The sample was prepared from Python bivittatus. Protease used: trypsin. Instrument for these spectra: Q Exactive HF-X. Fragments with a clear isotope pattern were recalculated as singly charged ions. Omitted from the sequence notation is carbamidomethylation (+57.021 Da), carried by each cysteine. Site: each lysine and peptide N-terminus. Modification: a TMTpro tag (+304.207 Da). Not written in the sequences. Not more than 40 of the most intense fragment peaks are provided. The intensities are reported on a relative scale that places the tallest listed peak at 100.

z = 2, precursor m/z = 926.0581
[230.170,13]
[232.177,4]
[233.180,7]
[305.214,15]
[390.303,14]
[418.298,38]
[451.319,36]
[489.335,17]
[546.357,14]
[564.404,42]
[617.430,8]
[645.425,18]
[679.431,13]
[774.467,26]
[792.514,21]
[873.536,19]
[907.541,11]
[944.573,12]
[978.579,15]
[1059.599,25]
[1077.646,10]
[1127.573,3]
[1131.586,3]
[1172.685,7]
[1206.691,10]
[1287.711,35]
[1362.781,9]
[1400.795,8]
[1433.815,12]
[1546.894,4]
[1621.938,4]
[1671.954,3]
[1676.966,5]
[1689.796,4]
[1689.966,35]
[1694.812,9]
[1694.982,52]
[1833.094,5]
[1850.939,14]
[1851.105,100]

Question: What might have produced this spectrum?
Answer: LAGVEVADLDIK (confidence 99%)

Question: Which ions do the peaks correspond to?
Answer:
1851.105,precursor
564.404,y_2
418.298,b_1
451.319,y_1
1287.711,b_10
774.467,b_5
1059.599,b_8
792.514,y_4
873.536,b_6
645.425,b_4
489.335,b_2
305.214,whole tag
978.579,y_6
546.357,b_3
390.303,a_1
679.431,y_3
944.573,b_7
1433.815,y_11
907.541,y_5
1206.691,y_8
1077.646,y_7
1362.781,y_10
1400.795,b_11
617.430,a_4
1172.685,b_9

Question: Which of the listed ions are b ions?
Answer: b1, b2, b3, b4, b5, b6, b7, b8, b9, b10 and b11.

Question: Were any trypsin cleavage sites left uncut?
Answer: Zero.

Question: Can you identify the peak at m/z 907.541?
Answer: That peak, m/z 907.541, is y_5: the last 5 residues (DLDIK), charge 1+.